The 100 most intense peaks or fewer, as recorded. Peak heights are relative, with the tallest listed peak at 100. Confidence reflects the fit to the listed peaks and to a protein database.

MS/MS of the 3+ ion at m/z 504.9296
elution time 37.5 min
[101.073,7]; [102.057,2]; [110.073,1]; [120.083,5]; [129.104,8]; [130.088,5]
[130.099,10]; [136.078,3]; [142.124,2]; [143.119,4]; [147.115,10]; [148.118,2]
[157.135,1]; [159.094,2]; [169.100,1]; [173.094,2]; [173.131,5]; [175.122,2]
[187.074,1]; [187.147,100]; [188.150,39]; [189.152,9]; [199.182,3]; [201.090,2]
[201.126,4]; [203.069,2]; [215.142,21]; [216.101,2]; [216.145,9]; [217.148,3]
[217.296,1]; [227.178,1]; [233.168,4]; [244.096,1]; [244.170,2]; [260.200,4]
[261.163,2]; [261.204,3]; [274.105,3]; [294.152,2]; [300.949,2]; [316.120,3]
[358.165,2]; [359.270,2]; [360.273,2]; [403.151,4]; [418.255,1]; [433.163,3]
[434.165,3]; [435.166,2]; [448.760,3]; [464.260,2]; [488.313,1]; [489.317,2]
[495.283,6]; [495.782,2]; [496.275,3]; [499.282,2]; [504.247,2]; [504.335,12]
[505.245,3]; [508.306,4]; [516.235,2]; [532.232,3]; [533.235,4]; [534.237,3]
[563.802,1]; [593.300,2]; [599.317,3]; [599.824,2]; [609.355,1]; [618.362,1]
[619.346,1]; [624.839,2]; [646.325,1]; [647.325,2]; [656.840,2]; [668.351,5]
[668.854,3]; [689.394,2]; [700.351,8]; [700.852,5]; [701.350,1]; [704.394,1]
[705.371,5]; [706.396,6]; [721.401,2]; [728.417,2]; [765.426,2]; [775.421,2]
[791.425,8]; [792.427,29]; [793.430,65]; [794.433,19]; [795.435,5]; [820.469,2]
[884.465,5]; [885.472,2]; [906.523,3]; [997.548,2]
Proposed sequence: ISN[Deamidated]AEIYKEGIM[Oxidation]K (probable)
Mods: deamidation on N3 and oxidation on M12 | Elemental formula: C66H109N15O23S | Explained intensity: 16% | Cleavages seen: 11 of 12 | Precursor neutral mass: 1511.767 Da | Order taken from the database: G10-I11
Explained peaks: 102.057 = immonium E, 129.104 = y1-H2O, 130.088 = y1-NH3, 136.078 = immonium Y, 147.115 = y1, 148.118 = y1 M+1, 173.131 = a2, 201.126 = b2, 294.152 = y2, 464.260 = y4, 499.282 = y8 2+, 516.235 = b5, 563.802 = y9 2+, 593.300 = y5, 599.317 = y10 2+, 599.824 = y10 2+ M+1, 624.839 = y11-CH4SO 2+, 656.840 = y11 2+, 668.351 = y12-CH4SO 2+, 668.854 = y12-CH4SO 2+ M+1, 700.351 = y12 2+, 700.852 = y12 2+ M+1, 701.350 = y12 2+ M+2, 721.401 = y6, 820.469 = y7-CH4SO, 884.465 = y7, 885.472 = y7 M+1, 997.548 = y8

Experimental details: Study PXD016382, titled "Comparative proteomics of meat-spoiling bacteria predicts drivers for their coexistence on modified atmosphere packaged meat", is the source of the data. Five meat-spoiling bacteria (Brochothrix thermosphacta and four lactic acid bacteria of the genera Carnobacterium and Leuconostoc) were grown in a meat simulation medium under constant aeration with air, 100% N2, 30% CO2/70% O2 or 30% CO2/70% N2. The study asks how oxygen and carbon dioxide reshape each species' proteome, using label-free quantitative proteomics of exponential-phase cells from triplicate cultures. Experimental condition: material: bacterial cells; medium: meat simulation medium; time: exponential growth phase. Proteolysis: trypsin. For these measurements the instrument was Q Exactive HF-X and fragmentation was done by HCD.